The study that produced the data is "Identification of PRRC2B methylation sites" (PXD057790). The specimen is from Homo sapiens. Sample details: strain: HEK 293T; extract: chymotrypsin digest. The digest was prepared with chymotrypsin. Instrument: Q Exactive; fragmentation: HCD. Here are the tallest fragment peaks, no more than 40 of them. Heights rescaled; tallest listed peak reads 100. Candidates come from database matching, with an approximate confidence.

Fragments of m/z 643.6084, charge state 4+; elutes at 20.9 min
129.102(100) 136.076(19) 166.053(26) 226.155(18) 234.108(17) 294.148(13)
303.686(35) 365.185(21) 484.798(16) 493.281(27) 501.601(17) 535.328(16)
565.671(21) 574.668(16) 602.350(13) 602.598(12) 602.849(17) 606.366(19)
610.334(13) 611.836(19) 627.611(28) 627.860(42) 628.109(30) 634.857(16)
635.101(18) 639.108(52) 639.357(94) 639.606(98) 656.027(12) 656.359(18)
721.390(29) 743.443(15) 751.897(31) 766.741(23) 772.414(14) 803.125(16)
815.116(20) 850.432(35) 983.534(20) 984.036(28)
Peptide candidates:
1) KKQEKTPKTPKGPSSVEDIKAKM[Oxidation] [confident]
Molecular formula: C111H195N31O36S | Calculated mass: 2570.4102 Da | Bond coverage: 12 of 22 | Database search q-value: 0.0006 | Protein match: Nucleophosmin (NPM1, P06748) | Organism: Homo sapiens | Peptide ends: one end was not made by the enzyme | Residues whose order the peaks leave open: Q3-T6, P7-K8, P10-V16
Peak annotations:
  129.102 b2^2+
  166.053 y1
  226.155 int(PK)
  294.148 y2
  303.686 y5^2+
  365.185 y3
  484.798 b8^2+
  493.281 y4
  501.601 y14^3+
  574.668 b16^3+
  606.366 y5
  610.334 y17^3+
  627.611 precursor-64^4+
  627.860 precursor-64^4+ isotope
  628.109 precursor-64^4+ 2nd isotope
  639.108 precursor-18^4+
  639.357 precursor-17^4+
  639.606 precursor-17^4+ isotope
  656.027 b18^3+
  656.359 b18^3+ isotope
  721.390 y6
  743.443 b6
  751.897 y14^2+
  772.414 y21^3+
  815.116 y22^3+
  850.432 y7
  983.534 b18^2+
  984.036 b18^2+ isotope